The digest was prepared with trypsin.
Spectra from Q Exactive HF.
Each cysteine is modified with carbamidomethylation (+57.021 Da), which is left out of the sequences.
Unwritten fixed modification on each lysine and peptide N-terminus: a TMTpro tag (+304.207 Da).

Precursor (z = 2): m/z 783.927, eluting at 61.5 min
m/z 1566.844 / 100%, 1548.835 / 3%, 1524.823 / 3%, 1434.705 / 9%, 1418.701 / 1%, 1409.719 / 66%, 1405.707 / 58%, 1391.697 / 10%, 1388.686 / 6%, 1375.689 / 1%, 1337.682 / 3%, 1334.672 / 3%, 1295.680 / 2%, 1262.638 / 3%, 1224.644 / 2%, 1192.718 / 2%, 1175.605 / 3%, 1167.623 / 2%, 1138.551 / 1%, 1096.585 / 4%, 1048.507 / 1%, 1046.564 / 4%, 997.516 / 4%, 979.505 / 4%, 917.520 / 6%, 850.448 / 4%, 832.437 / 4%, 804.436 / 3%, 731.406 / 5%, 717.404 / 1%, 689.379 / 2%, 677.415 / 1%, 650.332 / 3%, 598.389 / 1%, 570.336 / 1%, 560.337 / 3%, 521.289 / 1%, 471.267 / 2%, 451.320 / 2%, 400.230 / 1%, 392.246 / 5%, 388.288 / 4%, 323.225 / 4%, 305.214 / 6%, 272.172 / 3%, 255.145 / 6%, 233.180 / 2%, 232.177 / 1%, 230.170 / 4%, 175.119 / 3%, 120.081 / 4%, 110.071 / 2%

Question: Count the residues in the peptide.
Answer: 12 amino acid residues.

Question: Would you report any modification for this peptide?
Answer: No, none to report.

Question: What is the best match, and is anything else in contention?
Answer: SEELSFVAGAPR (confidence 0.99)

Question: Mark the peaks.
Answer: 1566.844 is precursor; 305.214 is cleaved tag; 255.145 is y2-NH3; 917.520 is y9; 392.246 is b1; 832.437 is b5-H2O; 850.448 is b5; 1046.564 is y10; 997.516 is b6; 979.505 is b6-H2O; 120.081 is F immonium; 1096.585 is b7; 650.332 is b3; 175.119 is y1; 1175.605 is y11; 272.172 is y2; 804.436 is y8; 1167.623 is b8; 1224.644 is b9; 471.267 is y5; 1295.680 is b10; 717.404 is y7; 521.289 is b2; 400.230 is y4; 570.336 is y6

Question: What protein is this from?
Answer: Integrin alpha-7 (Itga7, Q63258), residues 276 to 287.

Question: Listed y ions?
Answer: y1, y2, y4, y5, y6, y7, y8, y9, y10 and y11.